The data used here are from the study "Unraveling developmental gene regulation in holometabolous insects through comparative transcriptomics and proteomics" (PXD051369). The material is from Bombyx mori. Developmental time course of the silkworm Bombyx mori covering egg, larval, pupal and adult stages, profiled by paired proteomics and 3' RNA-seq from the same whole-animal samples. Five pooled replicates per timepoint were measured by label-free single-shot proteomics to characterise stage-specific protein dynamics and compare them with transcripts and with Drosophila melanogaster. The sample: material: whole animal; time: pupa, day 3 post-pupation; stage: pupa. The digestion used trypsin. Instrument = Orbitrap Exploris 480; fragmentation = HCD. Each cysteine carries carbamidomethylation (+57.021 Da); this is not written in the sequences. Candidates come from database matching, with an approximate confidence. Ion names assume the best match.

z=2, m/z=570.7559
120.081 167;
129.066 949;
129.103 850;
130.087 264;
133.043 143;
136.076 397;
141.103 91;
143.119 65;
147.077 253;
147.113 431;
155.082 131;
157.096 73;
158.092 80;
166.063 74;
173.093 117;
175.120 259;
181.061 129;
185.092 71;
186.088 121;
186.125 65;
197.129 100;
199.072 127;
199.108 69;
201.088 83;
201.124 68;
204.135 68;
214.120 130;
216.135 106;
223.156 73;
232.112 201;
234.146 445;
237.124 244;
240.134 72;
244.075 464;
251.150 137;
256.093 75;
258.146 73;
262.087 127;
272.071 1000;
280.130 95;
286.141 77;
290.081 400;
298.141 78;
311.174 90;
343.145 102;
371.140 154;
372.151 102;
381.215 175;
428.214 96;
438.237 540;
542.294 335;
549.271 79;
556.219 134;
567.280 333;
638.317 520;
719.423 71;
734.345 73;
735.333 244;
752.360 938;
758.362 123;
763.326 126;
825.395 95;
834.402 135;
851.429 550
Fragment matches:
147.113,y1 +K
234.146,y2 +S
381.215,y3 +F
438.237,y4 +G
567.280,y5 +E
638.317,y6 +A
752.360,y7 +N
851.429,y8 +V
290.081,b2 +EC
129.103,y1-H2O
130.087,y1-NH3
216.135,y2-H2O
549.271,y5-H2O
734.345,y7-H2O
735.333,y7-NH3
834.402,y8-NH3
272.071,b2-H2O
371.140,b3-H2O
556.219,b5-H2O
262.087,a2
158.092,int(NA-CO)
173.093,int(AE-CO)
186.088,int(NA)
186.125,int(VN-CO)
201.088,int(AE)
214.120,int(VN)
372.151,int(NAEG)
120.081,immonium F
133.043,immonium C(cam)
Candidate sequences:
* ECVNAEGFSK - 99%
Formula: C47H73N13O18S
Calculated mass: 1139.4917 Da
Mass error: +4.8 ppm
Bonds covered: 8 of 9
Observed mass: 1139.497 Da
Order not shown by the fragments: E1-C2